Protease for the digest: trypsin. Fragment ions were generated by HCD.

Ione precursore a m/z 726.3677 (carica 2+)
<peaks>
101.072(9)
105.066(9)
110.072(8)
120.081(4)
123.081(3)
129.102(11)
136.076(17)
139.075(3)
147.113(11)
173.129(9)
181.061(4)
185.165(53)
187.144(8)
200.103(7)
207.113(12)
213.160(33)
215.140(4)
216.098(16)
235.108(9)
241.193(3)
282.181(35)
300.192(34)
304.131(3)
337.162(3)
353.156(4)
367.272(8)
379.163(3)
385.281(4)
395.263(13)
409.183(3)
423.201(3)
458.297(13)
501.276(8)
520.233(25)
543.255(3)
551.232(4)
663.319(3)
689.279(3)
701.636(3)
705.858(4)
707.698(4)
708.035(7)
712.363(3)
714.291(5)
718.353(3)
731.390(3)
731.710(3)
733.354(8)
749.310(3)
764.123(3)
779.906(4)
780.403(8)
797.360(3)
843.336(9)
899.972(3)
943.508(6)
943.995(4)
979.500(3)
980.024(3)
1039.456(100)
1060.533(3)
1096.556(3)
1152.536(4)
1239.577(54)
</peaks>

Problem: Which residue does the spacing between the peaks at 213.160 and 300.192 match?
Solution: Peak-to-peak difference 87.032; matches serine (S), residue mass 87.032.

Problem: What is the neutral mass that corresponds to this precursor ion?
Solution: The expression (m/z − 1.00728) × 2 evaluates to 1450.721 Da.

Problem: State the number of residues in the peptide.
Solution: Length: 13 residues.

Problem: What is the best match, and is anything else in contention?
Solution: LVSLPVEYSSDDK
Confidence: very high

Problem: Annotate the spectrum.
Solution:
1039.456  y9
1239.577  y11
185.165  a2
282.181  b3-H2O
300.192  b3
213.160  b2
520.233  y9^2+
136.076  Y immonium
395.263  b4-H2O
147.113  y1
129.102  y1-H2O
843.336  y7
714.291  y6
1152.536  y10
551.232  y5

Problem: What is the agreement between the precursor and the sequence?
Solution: Compared with the calculated m/z (726.3668), the error amounts to +1.2 ppm.

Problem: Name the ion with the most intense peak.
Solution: m/z 1039.456 is y9: the last 9 residues (PVEYSSDDK), charge 1+.

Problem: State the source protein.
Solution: Zinc finger and BTB domain-containing protein 41 (ZBTB41, Q5SVQ8), residues 763 to 775.